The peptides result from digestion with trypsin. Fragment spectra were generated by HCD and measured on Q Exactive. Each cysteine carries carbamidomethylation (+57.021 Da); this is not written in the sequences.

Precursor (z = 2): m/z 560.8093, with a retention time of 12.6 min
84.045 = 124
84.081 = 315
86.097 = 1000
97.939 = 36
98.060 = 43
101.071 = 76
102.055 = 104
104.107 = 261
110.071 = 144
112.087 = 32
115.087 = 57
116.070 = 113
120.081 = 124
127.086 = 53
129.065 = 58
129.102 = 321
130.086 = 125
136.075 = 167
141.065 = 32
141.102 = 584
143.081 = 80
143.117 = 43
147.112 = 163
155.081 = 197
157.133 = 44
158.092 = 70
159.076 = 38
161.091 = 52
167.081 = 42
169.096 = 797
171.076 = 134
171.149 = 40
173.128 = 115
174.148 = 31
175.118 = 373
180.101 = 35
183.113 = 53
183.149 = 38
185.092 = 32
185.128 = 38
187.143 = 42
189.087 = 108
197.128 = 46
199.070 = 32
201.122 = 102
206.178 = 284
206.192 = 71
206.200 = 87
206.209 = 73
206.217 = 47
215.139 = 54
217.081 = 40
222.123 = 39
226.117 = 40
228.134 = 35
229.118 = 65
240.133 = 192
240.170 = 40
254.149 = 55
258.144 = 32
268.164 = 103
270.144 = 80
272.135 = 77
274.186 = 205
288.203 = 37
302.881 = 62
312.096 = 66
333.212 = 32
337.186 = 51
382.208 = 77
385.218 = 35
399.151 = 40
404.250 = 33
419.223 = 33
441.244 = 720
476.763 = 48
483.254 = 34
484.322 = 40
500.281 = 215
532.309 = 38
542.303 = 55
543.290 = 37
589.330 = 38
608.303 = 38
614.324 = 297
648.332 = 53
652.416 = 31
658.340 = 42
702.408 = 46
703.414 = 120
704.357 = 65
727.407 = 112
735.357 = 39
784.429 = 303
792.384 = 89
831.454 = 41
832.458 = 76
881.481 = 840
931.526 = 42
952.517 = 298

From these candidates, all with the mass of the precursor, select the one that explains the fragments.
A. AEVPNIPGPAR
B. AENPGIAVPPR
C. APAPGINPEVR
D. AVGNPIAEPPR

Selected: C, APAPGINPEVR. Matched b and y ions per candidate: 1 for A, 2 for B, 13 for C and 2 for D.

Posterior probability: 99%
Labelled peaks:
| m/z | ion |
|---|---|
| 84.045 | immonium E-H2O |
| 86.097 | immonium L/I |
| 102.055 | immonium E |
| 112.087 | immonium R-NH3 |
| 127.086 | int(PG-CO) |
| 141.102 | a2 |
| 155.081 | int(PG) |
| 158.092 | y1-NH3 |
| 169.096 | b2 |
| 175.118 | y1 |
| 201.122 | int(EV-CO) |
| 222.123 | b3-H2O |
| 226.117 | int(APG) |
| 228.134 | int(IN) |
| 229.118 | int(EV) |
| 240.133 | b3 |
| 268.164 | int(PGI) |
| 274.186 | y2 |
| 337.186 | b4 |
| 382.208 | int(PGIN) |
| 385.218 | y3-H2O |
| 441.244 | y8^2 |
| 476.763 | y9^2 |
| 483.254 | y4-NH3 |
| 500.281 | y4 |
| 608.303 | int(PGINPE) |
| 614.324 | y5 |
| 727.407 | y6 |
| 784.429 | y7 |
| 881.481 | y8 |
| 952.517 | y9 |